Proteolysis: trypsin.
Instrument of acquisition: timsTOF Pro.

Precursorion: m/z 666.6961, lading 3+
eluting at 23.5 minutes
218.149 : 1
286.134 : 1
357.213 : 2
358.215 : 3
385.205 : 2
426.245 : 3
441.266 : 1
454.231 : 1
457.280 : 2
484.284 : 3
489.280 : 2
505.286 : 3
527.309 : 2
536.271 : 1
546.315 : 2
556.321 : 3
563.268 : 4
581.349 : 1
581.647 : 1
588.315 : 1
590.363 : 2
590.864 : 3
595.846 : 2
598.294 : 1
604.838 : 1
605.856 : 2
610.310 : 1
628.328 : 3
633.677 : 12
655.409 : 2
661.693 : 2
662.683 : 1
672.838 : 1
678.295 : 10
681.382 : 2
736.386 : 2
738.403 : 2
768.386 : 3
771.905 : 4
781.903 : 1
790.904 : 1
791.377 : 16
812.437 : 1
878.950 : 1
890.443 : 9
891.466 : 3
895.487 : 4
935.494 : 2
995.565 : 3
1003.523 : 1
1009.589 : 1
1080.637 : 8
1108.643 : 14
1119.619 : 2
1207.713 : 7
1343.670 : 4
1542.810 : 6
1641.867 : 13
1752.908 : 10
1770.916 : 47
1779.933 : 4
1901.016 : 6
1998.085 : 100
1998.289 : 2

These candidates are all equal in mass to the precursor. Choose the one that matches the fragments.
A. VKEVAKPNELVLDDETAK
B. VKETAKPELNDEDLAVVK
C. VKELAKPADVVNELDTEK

A fits best. b and y ions that find a matching peak: 18 for A, 4 for B and 3 for C.

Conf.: 0.99
Marked peaks: y2 = 218.149; b3 = 357.213; int(PNEL) = 454.231; b9-H2O^2 = 489.280; b5 = 527.309; b10-NH3^2 = 546.315; y5 = 563.268; b11-NH3^2 = 595.846; y17^3 = 633.677; b6 = 655.409; y6 = 678.295; y13^2 = 736.386; y14^2 = 771.905; y7 = 791.377; y15-H2O^2 = 812.437; y8 = 890.443; b9 = 995.565; y9 = 1003.523; a10 = 1080.637; b10 = 1108.643; b11 = 1207.713; y12 = 1343.670; y14 = 1542.810; y15 = 1641.867; y16-H2O = 1752.908; y16 = 1770.916; precursor = 1998.085